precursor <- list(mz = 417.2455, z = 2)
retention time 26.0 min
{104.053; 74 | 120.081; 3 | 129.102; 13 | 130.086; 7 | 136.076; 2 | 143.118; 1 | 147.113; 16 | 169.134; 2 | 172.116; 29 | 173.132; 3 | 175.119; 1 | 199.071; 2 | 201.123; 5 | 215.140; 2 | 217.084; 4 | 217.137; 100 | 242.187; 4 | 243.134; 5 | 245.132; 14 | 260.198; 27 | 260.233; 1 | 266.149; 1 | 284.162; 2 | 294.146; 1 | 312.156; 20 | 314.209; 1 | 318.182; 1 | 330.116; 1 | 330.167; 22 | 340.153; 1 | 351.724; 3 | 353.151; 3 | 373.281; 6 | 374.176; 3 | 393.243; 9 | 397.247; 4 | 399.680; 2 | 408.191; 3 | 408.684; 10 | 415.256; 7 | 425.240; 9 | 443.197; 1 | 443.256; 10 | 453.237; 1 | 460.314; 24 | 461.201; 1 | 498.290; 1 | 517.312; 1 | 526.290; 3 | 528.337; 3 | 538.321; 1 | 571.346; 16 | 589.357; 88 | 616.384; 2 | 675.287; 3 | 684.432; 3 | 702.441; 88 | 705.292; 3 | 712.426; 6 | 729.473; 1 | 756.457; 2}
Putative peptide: MLESILK, 99%
PTMs: none
Cleavages seen: 6 of 6
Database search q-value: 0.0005
Order not shown by the fragments: none
Labelled peaks:
imm. M: 104.053
y1-18: 129.102
y1-17: 130.086
y1: 147.113
internal-ES-18: 199.071
internal-SI: 201.123
internal-LE-28: 215.140
internal-ES: 217.084
a2: 217.137
y2-18: 242.187
internal-LE: 243.134
b2: 245.132
y2: 260.198
internal-LES-18: 312.156
internal-SIL: 314.209
internal-LES: 330.167
y6(2+): 351.724
y3: 373.281
b3: 374.176
b4-18: 443.197
y4: 460.314
y5-18: 571.346
y5: 589.357
y6-18: 684.432
y6: 702.441

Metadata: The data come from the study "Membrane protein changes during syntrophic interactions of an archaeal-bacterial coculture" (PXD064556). The study covers Nitratidesulfovibrio vulgaris str. Hildenborough and Methanococcus maripaludis S2. Recorded for this sample: treatment: monoculture; material: whole cells; medium: CCMA medium, anaerobic, 37 °C; time: stationary phase. The protein sample was treated with trypsin for digestion. Recorded with HCD fragmentation (instrument: Orbitrap Exploris 480).